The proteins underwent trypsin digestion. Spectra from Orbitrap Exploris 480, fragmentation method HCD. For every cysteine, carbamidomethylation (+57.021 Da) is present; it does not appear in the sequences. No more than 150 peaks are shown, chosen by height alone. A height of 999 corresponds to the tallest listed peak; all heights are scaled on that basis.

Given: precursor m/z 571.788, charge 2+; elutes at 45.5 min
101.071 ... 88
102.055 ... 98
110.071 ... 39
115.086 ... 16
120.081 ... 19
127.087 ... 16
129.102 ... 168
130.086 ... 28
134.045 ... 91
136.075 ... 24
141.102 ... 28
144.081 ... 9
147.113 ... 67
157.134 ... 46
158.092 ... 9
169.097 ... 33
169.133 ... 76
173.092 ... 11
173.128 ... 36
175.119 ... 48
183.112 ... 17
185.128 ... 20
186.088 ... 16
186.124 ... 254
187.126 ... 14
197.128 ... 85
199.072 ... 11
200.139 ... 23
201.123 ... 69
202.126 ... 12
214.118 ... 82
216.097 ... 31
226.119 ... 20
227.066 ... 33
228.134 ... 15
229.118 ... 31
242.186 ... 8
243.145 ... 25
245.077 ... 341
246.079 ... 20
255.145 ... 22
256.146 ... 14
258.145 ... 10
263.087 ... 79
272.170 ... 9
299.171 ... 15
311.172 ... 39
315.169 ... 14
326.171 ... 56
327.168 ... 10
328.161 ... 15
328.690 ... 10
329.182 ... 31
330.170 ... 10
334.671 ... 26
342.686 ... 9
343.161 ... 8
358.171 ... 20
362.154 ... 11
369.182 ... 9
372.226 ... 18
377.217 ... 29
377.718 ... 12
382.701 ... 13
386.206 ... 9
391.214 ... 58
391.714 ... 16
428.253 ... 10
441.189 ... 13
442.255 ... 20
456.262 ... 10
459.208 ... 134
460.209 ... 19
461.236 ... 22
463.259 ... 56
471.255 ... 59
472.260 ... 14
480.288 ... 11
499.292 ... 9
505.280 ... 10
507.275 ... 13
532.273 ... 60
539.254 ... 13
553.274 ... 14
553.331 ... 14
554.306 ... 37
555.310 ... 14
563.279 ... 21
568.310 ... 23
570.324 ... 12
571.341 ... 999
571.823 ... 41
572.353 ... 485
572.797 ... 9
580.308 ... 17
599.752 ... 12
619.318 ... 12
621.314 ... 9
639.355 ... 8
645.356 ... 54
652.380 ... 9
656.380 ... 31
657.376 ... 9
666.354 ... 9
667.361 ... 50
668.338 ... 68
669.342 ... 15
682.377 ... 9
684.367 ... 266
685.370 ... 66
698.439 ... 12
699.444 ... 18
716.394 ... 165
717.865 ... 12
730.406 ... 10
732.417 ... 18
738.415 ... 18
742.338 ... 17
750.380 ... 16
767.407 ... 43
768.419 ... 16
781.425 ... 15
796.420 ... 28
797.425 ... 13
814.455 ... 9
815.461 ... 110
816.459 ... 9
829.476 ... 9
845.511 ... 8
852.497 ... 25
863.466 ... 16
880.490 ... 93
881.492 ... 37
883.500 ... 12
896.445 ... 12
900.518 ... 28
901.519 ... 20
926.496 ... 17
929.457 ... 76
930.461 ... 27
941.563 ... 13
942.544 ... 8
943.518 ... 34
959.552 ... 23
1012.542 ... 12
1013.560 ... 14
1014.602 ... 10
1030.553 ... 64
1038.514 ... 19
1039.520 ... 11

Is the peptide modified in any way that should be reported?
None to report.

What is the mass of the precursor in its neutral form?
Neutral mass = 2 × (m/z − 1.00728) = 1141.561 Da.

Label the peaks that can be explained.
* 134.045 = y1
* 263.087 = y2
* 362.154 = y3
* 459.208 = y4
* 929.457 = y8
* 214.118 = b2
* 328.161 = b3
* 684.367 = b6
* 342.686 = b6++
* 781.425 = b7
* 391.214 = b7++
* 880.490 = b8
* 245.077 = y2-H2O
* 553.274 = b5-H2O
* 666.354 = b6-H2O
* 382.701 = b7-NH3++
* 863.466 = b8-NH3
* 186.124 = a2
* 852.497 = a8
* 563.279 = parent-NH3++
* 326.171 = int DIP
* 358.171 = int NKD
* 471.255 = int NKDI
* 102.055 = imm(E)
* 187.126 = a2 isotope
* 246.079 = y2-H2O isotope
* 391.714 = b7++ isotope
* 460.209 = y4 isotope
* 472.260 = int NKDI isotope
* 685.370 = b6 isotope
* 881.492 = b8 isotope
* 930.461 = y8 isotope

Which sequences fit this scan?
NVNKDIPVED
Assignment confidence: high
Probably co-isolated: ISQVAIANAEK (2+), giving y1 147.113, b2 201.123, b3 329.182, b4 428.253, y4 461.236, y5 532.273, y6 645.356, y7 716.394, y8 815.461, y9 943.518, y10 1030.553